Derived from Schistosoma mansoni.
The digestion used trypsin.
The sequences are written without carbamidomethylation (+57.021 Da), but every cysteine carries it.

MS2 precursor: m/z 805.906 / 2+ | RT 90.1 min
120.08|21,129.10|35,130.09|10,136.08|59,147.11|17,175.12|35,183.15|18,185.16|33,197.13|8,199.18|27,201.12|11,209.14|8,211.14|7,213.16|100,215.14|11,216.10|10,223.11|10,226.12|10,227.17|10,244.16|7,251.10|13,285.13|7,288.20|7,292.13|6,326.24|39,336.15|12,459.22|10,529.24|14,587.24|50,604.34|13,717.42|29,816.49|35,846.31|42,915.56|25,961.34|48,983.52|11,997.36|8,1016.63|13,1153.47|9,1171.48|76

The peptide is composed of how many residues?
The peptide has 14 residues.

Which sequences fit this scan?
#1 YSDDNTVVLNTTLR (confidence 0.99)

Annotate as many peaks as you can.
136.08: immonium Y
175.12: y1
223.11: a2
251.10: b2
288.20: y2
604.34: y5
717.42: y6
816.49: y7
915.56: y8

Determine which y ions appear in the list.
y1, y2, y5, y6, y7 and y8.

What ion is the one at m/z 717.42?
The ion at m/z 717.42 is y6, corresponding to the last 6 residues (LNTTLR), charge 1+.